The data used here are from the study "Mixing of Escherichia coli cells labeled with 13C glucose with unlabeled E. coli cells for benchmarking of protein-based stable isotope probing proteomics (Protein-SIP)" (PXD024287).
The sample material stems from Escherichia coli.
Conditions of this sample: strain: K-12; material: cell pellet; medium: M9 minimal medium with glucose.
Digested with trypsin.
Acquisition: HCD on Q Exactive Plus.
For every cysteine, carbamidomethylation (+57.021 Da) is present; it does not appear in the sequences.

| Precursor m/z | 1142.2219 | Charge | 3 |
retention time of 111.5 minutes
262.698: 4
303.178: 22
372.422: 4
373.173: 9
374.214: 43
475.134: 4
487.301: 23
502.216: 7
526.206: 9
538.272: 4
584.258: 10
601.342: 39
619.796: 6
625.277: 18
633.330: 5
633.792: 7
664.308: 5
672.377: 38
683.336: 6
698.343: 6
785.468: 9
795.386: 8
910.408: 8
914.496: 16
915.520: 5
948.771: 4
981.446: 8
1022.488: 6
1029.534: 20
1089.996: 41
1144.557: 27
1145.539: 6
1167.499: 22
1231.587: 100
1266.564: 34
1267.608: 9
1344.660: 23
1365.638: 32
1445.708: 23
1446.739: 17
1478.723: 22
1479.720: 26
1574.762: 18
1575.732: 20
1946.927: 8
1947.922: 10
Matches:
  VCHEVGLDAGEVVIGSDIETLSDDELANLAQR: 99%
Chemical formula: C143H234N40O55S
Calculated monoisotopic mass: 3423.6464 Da
Bonds covered: 22 of 31
Taxon: Escherichia coli
What each peak is: y2 (303.178), int(IGSD) (373.173), y3 (374.214), y4 (487.301), b4 (526.206), b11(2+) (584.258), y5 (601.342), b5 (625.277), b12(2+) (633.792), y6 (672.377), b13(2+) (683.336), y7 (785.468), b7 (795.386), b8 (910.408), y8 (914.496), b9 (981.446), y9 (1029.534), y10 (1144.557), b11 (1167.499), y11 (1231.587), b12 (1266.564), y12 (1344.660), b13 (1365.638), y13 (1445.708), b14 (1478.723), b14 13C (1479.720), y14 (1574.762), y18 (1946.927), y18 13C (1947.922)